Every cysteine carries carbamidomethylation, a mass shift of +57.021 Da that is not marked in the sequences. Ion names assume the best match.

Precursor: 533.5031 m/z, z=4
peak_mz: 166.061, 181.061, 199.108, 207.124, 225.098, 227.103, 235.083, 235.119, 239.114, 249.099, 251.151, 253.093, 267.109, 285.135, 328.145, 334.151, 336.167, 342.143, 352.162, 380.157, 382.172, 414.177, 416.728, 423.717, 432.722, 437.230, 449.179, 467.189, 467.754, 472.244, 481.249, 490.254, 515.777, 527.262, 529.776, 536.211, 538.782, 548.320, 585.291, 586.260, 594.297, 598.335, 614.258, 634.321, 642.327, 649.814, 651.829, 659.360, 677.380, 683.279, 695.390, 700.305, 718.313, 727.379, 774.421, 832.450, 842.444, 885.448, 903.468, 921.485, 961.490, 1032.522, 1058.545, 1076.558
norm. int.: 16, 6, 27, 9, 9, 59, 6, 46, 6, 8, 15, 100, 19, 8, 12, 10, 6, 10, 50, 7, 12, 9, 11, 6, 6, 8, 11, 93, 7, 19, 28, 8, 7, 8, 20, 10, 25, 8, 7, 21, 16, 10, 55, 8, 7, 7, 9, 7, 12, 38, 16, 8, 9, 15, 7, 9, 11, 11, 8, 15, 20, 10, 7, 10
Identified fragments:
y3 +HEP: 382.172
y5 +LF: 642.327
y7 +TV: 842.444
y8^2 +H: 490.254
y9 +P: 1076.558
y9^2: 538.782
y11^2 +PE: 651.829
b2 +DH: 253.093
b3 +V: 352.162
b4 +D: 467.189
b5 +F: 614.258
y2-H2O: 227.103
y8-H2O: 961.490
y8-H2O^2: 481.249
y9-H2O: 1058.545
y9-H2O^2: 529.776
y10-H2O^2: 594.297
b2-H2O: 235.083
b3-H2O: 334.151
b4-H2O: 449.179
b6-H2O: 683.279
b6-H2O^2: 342.143
a2: 225.098
a5: 586.260
PH-CO internal: 207.124
PH internal: 235.119
HT internal: 239.114
HE-H2O internal: 249.099
HE internal: 267.109
FH internal: 285.135
PHT internal: 336.167
FHE internal: 414.177
LFHE internal: 527.262
PHTVL internal: 548.320
PHTVLF internal: 695.390
Proposed sequence: DHVDFSQPEPHTVLFHEP 0.99
Modified residues: none; Chemical formula: C97H135N25O30; Monoisotopic mass: 2129.9807 Da; Precursor mass error: +1.2 ppm; Matched intensity: 72%; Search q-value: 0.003; Protein match: Semaphorin-7A (Sema7a, Q9QUR8); Protein positions: 62-79; Precursor neutral mass: 2129.983 Da; Order not fixed by the main ion series: D1-H2, S6-Q7, P8-E9, T12-V13, L14-F15, H16-P18

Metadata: Enzyme: none (no digestion step). Measurements were performed with Q Exactive as the instrument.